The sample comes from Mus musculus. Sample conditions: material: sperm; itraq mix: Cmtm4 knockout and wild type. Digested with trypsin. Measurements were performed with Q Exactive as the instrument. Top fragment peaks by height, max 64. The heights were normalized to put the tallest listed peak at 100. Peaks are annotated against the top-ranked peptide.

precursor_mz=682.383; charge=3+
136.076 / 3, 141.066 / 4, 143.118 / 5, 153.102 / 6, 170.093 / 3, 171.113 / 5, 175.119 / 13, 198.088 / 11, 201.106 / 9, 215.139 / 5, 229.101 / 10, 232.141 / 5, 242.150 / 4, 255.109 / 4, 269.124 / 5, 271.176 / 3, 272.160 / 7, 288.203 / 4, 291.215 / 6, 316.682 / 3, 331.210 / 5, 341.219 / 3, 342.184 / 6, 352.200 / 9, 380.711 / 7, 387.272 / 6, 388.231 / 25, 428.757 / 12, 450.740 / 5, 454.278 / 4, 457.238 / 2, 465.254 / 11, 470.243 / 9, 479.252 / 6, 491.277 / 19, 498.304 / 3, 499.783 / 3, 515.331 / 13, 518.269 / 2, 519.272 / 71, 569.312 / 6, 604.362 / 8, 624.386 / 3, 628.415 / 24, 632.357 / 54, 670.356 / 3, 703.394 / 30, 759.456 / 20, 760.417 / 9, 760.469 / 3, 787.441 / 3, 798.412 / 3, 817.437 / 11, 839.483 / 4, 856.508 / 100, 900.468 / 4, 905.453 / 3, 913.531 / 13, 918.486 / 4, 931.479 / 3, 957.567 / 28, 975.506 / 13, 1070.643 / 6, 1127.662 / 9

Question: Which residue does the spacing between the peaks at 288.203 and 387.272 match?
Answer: With a residue mass of 99.068, valine (V) matches the gap of 99.069.

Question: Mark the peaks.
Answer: y7 = 856.508, b4 = 519.272, b5 = 632.357, b6 = 703.394, b3 = 388.231, y5 = 628.415, y6 = 759.456, a4 = 491.277, b10 = 975.506, y1 = 175.119, y4 = 515.331, y7^2 = 428.757, b8 = 817.437, internal PM = 229.101, internal PM-28 = 201.106, y10 = 1127.662, internal PMLQ = 470.243, b7 = 760.417, a5 = 604.362, internal TGI = 272.160, internal PMLQV = 569.312, y3 = 387.272, internal PML = 342.184, y9 = 1070.643, internal IT = 215.139, internal GI-28 = 143.118, b1 = 232.141, b2 = 331.210, internal GI = 171.113, internal LQ = 242.150, y2 = 288.203, y7-17 = 839.483, b9 = 918.486, b9-18 = 900.468, y2-17 = 271.176, internal LQV = 341.219, y4-17 = 498.304

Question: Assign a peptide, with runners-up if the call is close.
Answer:
#1 (+144.10)-SVGMIAGGTGITPMLQVIR (near certain, 99%)